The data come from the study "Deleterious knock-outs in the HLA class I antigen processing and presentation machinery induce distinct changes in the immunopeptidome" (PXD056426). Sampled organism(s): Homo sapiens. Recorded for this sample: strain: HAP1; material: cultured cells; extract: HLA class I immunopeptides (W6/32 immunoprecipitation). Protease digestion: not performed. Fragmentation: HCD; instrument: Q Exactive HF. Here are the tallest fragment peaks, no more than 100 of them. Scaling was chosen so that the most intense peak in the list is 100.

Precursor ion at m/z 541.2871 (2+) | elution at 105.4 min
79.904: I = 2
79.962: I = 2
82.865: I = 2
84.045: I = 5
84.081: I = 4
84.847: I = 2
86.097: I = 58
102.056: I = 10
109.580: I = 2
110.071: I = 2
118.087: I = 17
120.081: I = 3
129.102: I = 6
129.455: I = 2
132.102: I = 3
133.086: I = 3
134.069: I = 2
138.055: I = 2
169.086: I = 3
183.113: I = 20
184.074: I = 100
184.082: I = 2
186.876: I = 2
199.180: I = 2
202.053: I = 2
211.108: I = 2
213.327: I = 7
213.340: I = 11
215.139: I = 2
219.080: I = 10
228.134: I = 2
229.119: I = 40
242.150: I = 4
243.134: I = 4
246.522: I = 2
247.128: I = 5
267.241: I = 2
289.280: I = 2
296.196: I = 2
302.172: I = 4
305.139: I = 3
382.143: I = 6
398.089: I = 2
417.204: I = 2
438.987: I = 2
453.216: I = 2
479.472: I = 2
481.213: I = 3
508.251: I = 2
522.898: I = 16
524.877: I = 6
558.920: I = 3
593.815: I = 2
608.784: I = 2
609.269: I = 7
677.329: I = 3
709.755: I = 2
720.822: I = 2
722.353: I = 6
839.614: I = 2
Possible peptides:
1. AM[Oxidation]YVQLIEV (firm)
PTMs: oxidation on M2
Molecular formula: C49H80N10O15S
Calculated mass: 1080.5525 Da
Precursor mass error: +6.6 ppm
Backbone bonds with an ion: 7 of 8
Protein: Kelch-like protein 15 (KLHL15, Q96M94)
Residues: 108-116
Neutral mass: 1080.560 Da
Stretches of unproven order: A1-M2
Fragment annotation: y1+ (118.087) | y2+ (247.128) | b2+ (219.080) | b3+ (382.143) | b4+ (481.213) | b5+ (609.269) | b6+ (722.353) | y2-H2O+ (229.119) | a4+ (453.216) | imm(E-H2O) (84.045) | imm(L/I) (86.097) | imm(E) (102.056)